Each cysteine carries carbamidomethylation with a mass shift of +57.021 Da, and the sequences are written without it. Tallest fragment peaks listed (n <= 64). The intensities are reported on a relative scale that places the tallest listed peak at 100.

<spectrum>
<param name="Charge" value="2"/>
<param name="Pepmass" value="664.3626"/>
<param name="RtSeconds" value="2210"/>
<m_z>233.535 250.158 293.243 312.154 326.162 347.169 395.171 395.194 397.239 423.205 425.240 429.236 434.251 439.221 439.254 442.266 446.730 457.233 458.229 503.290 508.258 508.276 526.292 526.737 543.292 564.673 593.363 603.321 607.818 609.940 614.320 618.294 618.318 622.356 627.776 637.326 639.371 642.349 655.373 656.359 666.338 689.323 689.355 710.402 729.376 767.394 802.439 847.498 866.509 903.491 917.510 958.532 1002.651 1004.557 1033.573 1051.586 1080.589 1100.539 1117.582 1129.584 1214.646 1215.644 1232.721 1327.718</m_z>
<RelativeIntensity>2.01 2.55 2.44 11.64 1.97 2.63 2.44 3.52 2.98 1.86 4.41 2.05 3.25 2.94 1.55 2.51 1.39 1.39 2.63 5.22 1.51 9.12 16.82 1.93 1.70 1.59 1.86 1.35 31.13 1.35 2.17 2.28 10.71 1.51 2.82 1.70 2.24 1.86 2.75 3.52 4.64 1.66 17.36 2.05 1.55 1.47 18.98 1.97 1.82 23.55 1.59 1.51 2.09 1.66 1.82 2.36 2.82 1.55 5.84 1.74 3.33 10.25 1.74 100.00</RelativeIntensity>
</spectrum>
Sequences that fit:
1. LPDVTIADSLQR | 99%
PTMs: none | Molecular formula: C57H98N16O20 | Precursor error: -2.8 ppm | Intensity explained: 71% | Bonds covered: 7 of 11 | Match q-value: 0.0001 | Protein match: TonB-dependent receptor (CCNA_01021, A0A0H3C6A4) | Position in protein: 79-90 | Species: Caulobacter vibrioides | Neutral mass: 1326.711 Da | Residues whose order the peaks leave open: D3-V4, S9-R12
What each peak is: PDV internal = 312.154, b4 = 425.240, DVTI internal = 429.236, y4 = 503.290, b5-H2O = 508.276, b5 = 526.292, y11 2+ = 607.818, y5 = 618.318, b6 = 639.371, y6 = 689.355, b7 = 710.402, y7 = 802.439, y8 = 903.491, y10-NH3 = 1100.539, y10 = 1117.582, y11 = 1214.646, parent = 1327.718

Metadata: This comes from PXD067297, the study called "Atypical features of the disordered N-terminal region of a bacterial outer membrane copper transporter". Sample from Caulobacter vibrioides NA1000. Sample details: strain: NA1000; medium: PYE. Digestion was done with trypsin. Which instrument? timsTOF Pro.